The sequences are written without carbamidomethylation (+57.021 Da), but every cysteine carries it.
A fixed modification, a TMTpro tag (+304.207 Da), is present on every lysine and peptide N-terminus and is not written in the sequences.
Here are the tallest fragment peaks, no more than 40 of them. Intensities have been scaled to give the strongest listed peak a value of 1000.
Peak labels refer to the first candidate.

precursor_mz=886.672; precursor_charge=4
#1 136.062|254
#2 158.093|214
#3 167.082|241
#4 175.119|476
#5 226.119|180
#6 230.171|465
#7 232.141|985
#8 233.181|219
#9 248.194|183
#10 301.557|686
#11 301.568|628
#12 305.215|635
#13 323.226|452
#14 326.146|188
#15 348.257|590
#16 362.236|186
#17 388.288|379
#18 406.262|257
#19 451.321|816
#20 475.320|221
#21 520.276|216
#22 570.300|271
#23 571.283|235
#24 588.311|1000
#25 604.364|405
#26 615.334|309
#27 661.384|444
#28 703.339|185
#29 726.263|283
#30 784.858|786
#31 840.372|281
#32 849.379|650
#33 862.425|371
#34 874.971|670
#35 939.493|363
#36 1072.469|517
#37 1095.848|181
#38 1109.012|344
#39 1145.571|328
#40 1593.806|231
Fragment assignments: 158.093 y1-NH3 | 175.119 y1 | 226.119 internal PQ | 232.141 y2 | 305.215 whole tag | 362.236 b1 | 475.320 b2 | 520.276 internal PPPLD | 570.300 y5-H2O | 571.283 y5-NH3 | 588.311 y5 | 604.364 b3 | 615.334 b8²⁺ | 661.384 b4 | 703.339 y6 | 784.858 y14-H3PO4²⁺ | 849.379 y15-H3PO4²⁺ | 874.971 b13²⁺ | 939.493 b14²⁺ | 1072.469 y10-H3PO4 | 1109.012 y20-H3PO4²⁺
Proposed sequence: GLEGPWERPPPLDEPQRDGNS[+79.9663]EDQVEGR
Assignment confidence: 0.90
Chemical formula: C141[13C]7H229N42[15N]2O55P
Monoisotopic mass: 3542.6388 Da
Share of listed intensity explained: 57%
Bond coverage: 11 of 27
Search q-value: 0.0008
Protein match: Protein phosphatase 1 regulatory subunit 1B (Ppp1r1b, Q60829)
Position in protein: 151-178
Species: Mus musculus
Precursor neutral mass: 3542.659 Da
Stretches of unproven order: P5-R8, P9-D13, P15-E22, Q24-E26

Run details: The origin of the sample is Mus musculus. Conditions of this sample: material: brain. Digestion enzyme: trypsin. Spectra were recorded on Q Exactive HF using HCD fragmentation.